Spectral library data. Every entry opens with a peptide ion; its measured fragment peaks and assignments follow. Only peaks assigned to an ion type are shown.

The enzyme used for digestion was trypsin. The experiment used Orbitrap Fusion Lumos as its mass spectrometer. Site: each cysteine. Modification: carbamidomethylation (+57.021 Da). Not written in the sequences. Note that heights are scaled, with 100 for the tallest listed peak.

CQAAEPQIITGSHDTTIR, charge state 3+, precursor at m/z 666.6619
101.07 2 imm Q
102.05 1 imm E
110.07 1 imm H
115.09 7 int. AA-CO
133.04 16 a(1)
143.08 3 int. AA
175.12 6 y(1)
197.13 1 int. IT-H2O
198.12 3 int. PQ-CO
201.09 3 int. AE
214.16 2 int. QI-CO
215.14 1 int. IT
226.12 39 int. PQ
242.15 1 int. QI
261.10 2 a(2)
271.09 3 b(2)-H2O
272.07 11 b(2)-NH3
288.20 1 y(2)
289.10 33 b(2)
339.20 24 int. PQI
342.12 2 b(3)-H2O
343.11 9 b(3)-NH3
355.16 2 int. EPQ
360.13 25 b(3)
389.25 2 y(3)
414.14 4 b(4)-NH3
426.20 2 int. AEPQ
431.17 7 b(4)
452.29 7 int. PQII
468.24 1 int. EPQI
490.30 15 y(4)
542.20 3 b(5)-H2O
543.19 4 b(5)-NH3
553.33 2 int. PQIIT
560.21 13 b(5)
605.32 9 y(5)
662.35 2 y(12)-H2O^2
742.38 13 y(6)
768.30 5 b(7)-NH3
785.32 12 b(7)
829.41 13 y(7)
881.39 2 b(8)-NH3
886.44 48 y(8)
898.41 4 b(8)
969.48 2 y(9)-H2O
987.48 100 y(9)
1082.56 3 y(10)-H2O
1100.57 74 y(10)
1195.63 2 y(11)-H2O
1213.65 38 y(11)
1324.69 8 y(12)-NH3
1341.71 8 y(12)
1420.75 7 y(13)-H2O
1438.76 74 y(13)
1549.80 10 y(14)-H2O
1567.80 2 y(14)
1638.85 3 y(15)
1709.88 7 y(16)
Probability correct: 99%

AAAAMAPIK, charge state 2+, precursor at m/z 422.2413
104.05 9 imm M
115.09 93 a(2)
129.10 64 y(1)-H2O
130.09 56 y(1)-NH3
143.08 73 b(2)
147.11 94 y(1)
214.12 20 b(3)
274.12 20 int. AAM
357.25 100 y(3)
428.29 28 y(4)
559.32 37 y(5)
630.37 36 y(6)
701.40 54 y(7)
Probability correct: 99%

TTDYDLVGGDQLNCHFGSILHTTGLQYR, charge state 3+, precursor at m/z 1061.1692
101.07 5 imm Q
110.07 13 imm H
136.08 17 imm Y
157.10 11 int. VG
175.11 20 a(2)
185.09 27 b(2)-H2O
201.12 15 int. SI
203.10 21 b(2)
217.08 5 int. TD
229.12 11 int. DL
251.10 19 int. DY-CO
279.10 25 int. DY
300.12 50 b(3)-H2O
318.13 46 b(3)
338.18 8 y(2)
358.14 7 int. GGDQ
380.14 7 int. TDY
392.18 14 int. YDL
394.12 38 int. DYD
466.24 11 y(3)
495.17 14 int. TDYD
507.21 9 int. DYDL
578.21 23 b(5)-H2O
596.21 29 b(5)
636.35 22 y(5)
681.31 8 a(6)
691.30 19 b(6)-H2O
709.30 11 b(6)
737.39 30 y(6)
815.42 16 y(14)^2
838.44 80 y(7)
895.45 16 y(15)^2
952.45 21 y(16)^2
975.50 96 y(8)
1009.01 8 y(17)^2
1064.03 12 y(18)-H2O^2
1064.52 24 y(18)-NH3^2
1073.03 20 y(18)^2
1088.59 49 y(9)
1187.58 63 y(21)^2
1201.66 21 y(10)
1228.60 14 y(22)-NH3^2
1237.10 47 y(22)^2
1288.69 17 y(11)
1328.72 7 y(12)-NH3
1345.73 53 y(12)
1351.18 10 y(24)^2
1492.79 62 y(13)
1629.85 35 y(14)
2317.11 24 y(20)
2356.11 60 y(21)-H2O
2374.13 100 y(21)
2586.29 29 y(23)
Probability correct: 99%

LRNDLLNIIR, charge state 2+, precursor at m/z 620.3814
175.12 5 y(1)
253.16 2 b(2)-NH3
499.26 3 b(4)
611.87 2 prec-NH3^2
628.41 1 y(5)
741.50 5 y(6)
839.47 4 b(7)
924.56 2 a(8)
952.56 3 b(8)
970.57 5 y(8)
1037.65 1 a(9)
1065.64 2 b(9)
1109.64 2 y(9)-NH3
1239.75 100 prec
Probability correct: 99%